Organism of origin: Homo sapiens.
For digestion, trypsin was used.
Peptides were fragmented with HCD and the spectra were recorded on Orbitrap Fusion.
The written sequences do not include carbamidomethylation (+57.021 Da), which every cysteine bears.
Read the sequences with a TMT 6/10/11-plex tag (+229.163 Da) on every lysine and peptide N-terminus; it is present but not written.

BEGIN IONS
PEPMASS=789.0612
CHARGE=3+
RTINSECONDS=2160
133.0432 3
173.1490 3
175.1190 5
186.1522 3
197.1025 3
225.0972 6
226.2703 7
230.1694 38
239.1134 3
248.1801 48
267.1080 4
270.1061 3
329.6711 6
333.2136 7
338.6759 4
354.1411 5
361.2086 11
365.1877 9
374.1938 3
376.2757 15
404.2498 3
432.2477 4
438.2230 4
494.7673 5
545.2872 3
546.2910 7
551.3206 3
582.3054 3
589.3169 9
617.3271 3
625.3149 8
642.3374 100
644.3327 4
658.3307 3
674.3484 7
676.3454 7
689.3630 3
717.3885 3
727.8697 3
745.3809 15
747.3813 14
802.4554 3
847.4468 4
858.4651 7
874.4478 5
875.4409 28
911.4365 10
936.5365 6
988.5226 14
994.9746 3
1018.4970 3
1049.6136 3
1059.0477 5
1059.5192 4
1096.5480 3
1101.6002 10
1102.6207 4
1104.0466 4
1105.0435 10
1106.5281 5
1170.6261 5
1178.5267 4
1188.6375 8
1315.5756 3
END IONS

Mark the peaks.
175.1190: y1 +R
545.2872: y4 +PCL
642.3374: y5 +P
911.4365: y8 +PGD
589.3169: b4
676.3454: b5 +S
747.3813: b6 +A
875.4409: b7 +Q
988.5226: b8 +L
1101.6002: b9 +L
1188.6375: b10 +S
727.8697: b12^2 +HE
625.3149: y5-NH3
658.3307: b5-H2O
1170.6261: b10-H2O
847.4468: a7
197.1025: int. SH-CO
225.0972: int. SH
239.1134: int. HE-CO
267.1080: int. HE
270.1061: int. PGD
354.1411: int. SHE
133.0432: C(cam) immonium
230.1694: tag ion

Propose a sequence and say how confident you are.
SSGQSAQLLSHEPGDPPCLR 99%